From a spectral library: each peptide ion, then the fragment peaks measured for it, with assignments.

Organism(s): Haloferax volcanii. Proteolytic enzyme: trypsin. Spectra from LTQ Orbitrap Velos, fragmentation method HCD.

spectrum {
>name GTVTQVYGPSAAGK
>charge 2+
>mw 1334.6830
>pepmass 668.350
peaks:
101.071(9.9%) = immonium Q
119.082(15.0%)
129.102(11.9%) = y1-H2O
131.082(17.1%) = a2
136.076(13.2%) = immonium Y
141.066(13.4%) = b2-H2O
147.113(8.6%) = y1
159.077(19.9%) = b2
173.129(16.4%) = internal TV-CO
183.113(18.3%) = internal TV-H2O
185.093(6.8%) = internal PS
186.124(6.8%) = y2-H2O
195.077(7.0%)
200.140(12.5%) = internal QV-CO
201.124(24.8%) = internal TV
202.118(7.7%) = internal TQ-CO
204.135(31.5%) = y2
212.103(7.8%) = internal TQ-H2O
212.140(9.8%)
224.103(12.1%) = internal GPS-H2O
228.134(8.5%) = internal QV
230.114(67.0%) = internal TQ
238.120(8.7%) = internal PSA-H2O
240.134(60.4%) = b3-H2O
242.113(11.4%) = internal GPS
256.129(10.5%) = internal PSA
258.145(9.3%) = b3
275.172(44.6%) = y3
284.160(8.5%)
285.156(7.3%) = y7-H2O++
295.141(13.3%)
311.172(15.4%)
313.151(13.5%) = internal GPSA
323.172(8.5%)
327.167(11.2%) = internal PSAA
329.183(22.9%) = y4-NH3
341.183(25.0%) = b4-H2O
346.209(27.2%) = y4
356.194(9.2%)
359.193(19.8%) = b4
366.178(15.3%)
384.188(15.5%) = internal PSAAG
431.193(8.6%)
433.242(8.8%) = y5
442.242(11.2%)
448.219(10.9%) = internal QVYG
450.239(18.2%)
451.232(6.8%)
452.215(8.0%)
458.205(10.4%)
459.268(7.3%)
469.242(11.4%) = b5-H2O
476.214(11.1%)
519.259(7.9%)
529.239(8.7%)
530.294(60.5%) = y6
547.247(9.3%)
569.307(9.0%) = y7-H2O
587.316(100.0%) = y7
750.379(99.4%) = y8
849.448(36.9%) = y9
960.477(12.6%) = y10-NH3
977.508(9.3%) = y10
1078.557(10.3%) = y11
}
Estimated confidence: 99%

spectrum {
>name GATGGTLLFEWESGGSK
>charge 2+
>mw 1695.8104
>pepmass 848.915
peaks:
101.071(13.4%) = a2
120.082(12.1%) = immonium F
129.102(13.0%) = y1-H2O
147.113(12.7%) = y1
159.076(20.6%) = internal TG
159.092(29.7%) = immonium W
187.145(14.7%)
198.087(17.0%) = internal TGG-H2O
212.102(16.0%) = b3-H2O
216.099(26.1%) = internal TGG
230.115(11.7%) = b3
234.148(19.0%) = y2
254.150(11.9%)
273.644(12.5%)
277.119(10.8%) = internal FE
283.178(13.0%)
291.167(10.4%) = y3
298.118(9.6%) = internal EW-H2O
299.134(23.3%)
316.130(14.7%) = internal EW
317.149(9.7%) = internal TGGT
331.590(9.7%)
348.188(50.7%) = y4
409.183(13.7%)
417.214(15.8%) = y5-H2O
427.193(14.7%) = b6-H2O
435.220(100.0%) = y5
463.182(10.4%)
512.287(9.9%)
540.275(20.2%) = b7-H2O
564.265(51.1%) = y6
750.343(60.2%) = y7
861.369(11.7%) = y8-H2O
879.381(25.0%) = y8
1026.452(61.7%) = y9
1027.266(10.2%)
1091.471(10.1%)
1139.541(25.1%) = y10
1472.964(9.6%)
1485.694(10.8%)
1659.340(11.5%)
}
Estimated confidence: 99%